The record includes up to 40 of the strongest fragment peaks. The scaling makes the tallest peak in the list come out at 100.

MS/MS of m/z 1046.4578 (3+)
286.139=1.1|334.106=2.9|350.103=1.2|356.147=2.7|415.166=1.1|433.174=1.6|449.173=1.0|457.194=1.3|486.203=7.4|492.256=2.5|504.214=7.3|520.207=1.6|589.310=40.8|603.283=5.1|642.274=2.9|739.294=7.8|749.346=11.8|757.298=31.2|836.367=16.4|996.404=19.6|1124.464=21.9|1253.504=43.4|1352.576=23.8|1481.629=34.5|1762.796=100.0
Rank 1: SMDVAVP[Oxidation]EETGQDPALEVEQC[Carbamidomethyl]SC[Carbamidomethyl]PPGYR
Estimated probability: 0.95
Modified residues: oxidation on P7, carbamidomethylation on C21 and carbamidomethylation on C23
Formula: C129H201N35O50S3
Precursor mass error: +2.9 ppm
Cleavages seen: 14 of 27
Organism: Homo sapiens
Observed mass: 3136.352 Da
Specificity: one end was not made by the enzyme
Fragment ions: y15 (1762.796), y10 (1253.504), y5 (589.310), y12 (1481.629), y11 (1352.576), y9 (1124.464), y8 (996.404), y7 (836.367), y6 (749.346), b5-H2O (486.203), b5 (504.214), b6 (603.283), b3 (334.106), y4 (492.256), b4 (433.174), b4-H2O (415.166), internal DVA (286.139)

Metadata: Sampled organism(s): Homo sapiens. Sample conditions: clinical group: ovarian cancer metastasis; extract: ECM enrichment, urea solubilization, trypsin digest. The proteins had been digested by trypsin. Instrument = Q Exactive.